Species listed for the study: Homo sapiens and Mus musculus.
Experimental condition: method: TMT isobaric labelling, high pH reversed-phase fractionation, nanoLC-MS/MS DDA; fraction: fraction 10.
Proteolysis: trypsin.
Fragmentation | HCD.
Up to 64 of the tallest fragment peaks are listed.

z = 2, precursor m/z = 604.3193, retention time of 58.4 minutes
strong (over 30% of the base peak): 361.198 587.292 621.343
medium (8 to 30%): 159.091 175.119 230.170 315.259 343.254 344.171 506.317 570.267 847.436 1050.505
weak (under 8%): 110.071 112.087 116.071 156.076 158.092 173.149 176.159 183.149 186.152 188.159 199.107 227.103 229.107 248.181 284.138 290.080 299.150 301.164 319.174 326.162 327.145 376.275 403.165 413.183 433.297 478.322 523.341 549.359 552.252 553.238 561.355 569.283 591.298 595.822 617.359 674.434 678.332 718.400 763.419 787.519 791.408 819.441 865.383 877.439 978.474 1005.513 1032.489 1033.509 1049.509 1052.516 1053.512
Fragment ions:
mz,ion
587.292,y4
621.343,b3
361.198,y2
230.170,whole tag
175.119,y1
847.436,b5
343.254,b1
344.171,y2-NH3
159.091,immonium W
506.317,b2
315.259,a1
570.267,y4-NH3
819.441,a5
227.103,int. PE
158.092,y1-NH3
865.383,y6
413.183,int. PEW
478.322,a2
1033.509,b6
569.283,y4-H2O
718.400,b4
199.107,int. PE-CO
112.087,immonium R-NH3
Top hit: [TMT6plex]-LYDPEWR
Confidence: confident
Runners-up: -
Precursor error: +0.4 ppm; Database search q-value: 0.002; Measured neutral mass: 1206.624 Da